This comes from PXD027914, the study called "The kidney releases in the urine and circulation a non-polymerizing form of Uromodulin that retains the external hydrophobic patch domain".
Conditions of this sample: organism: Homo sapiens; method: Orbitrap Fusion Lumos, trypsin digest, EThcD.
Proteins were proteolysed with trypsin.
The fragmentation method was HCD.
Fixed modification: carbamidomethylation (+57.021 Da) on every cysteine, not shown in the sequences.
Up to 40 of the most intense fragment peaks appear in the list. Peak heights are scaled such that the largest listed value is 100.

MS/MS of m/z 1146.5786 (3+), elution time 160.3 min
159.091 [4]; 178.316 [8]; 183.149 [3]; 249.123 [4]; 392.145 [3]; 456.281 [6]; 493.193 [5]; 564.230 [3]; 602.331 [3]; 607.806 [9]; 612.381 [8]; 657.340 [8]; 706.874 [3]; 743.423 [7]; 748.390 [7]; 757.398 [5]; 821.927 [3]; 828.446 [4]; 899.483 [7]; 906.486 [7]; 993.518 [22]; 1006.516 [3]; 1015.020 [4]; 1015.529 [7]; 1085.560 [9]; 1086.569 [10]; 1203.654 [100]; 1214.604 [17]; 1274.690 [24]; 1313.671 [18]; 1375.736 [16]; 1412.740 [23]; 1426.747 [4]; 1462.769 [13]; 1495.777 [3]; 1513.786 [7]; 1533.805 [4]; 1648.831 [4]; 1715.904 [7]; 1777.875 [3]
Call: KLIEQTDAWEVVTFEDASTAPISYMRPVAAV 50% / KLLEQTDAWEVVTFEDASTAPISYMRPVAAV 50%
Precursor neutral mass: 3436.714 Da
Marked peaks under the best match: 159.091 [W immonium]; 249.123 [int. TF]; 392.145 [int. FED]; 456.281 [y5]; 493.193 [int. TFED]; 602.331 [y11++]; 607.806 [b10++]; 657.340 [b11++]; 706.874 [b12++]; 743.423 [y7]; 748.390 [b13-H2O++]; 757.398 [b13++]; 821.927 [b14-H2O++]; 828.446 [b7]; 899.483 [b8]; 906.486 [y8]; 993.518 [y9]; 1085.560 [b9]; 1086.569 [b9 isotope]; 1203.654 [y11]; 1214.604 [b10]; 1274.690 [y12]; 1313.671 [b11]; 1375.736 [y13]; 1412.740 [b12]; 1462.769 [y14]; 1495.777 [b13-H2O]; 1513.786 [b13]; 1533.805 [y15]; 1648.831 [y16]; 1777.875 [y17]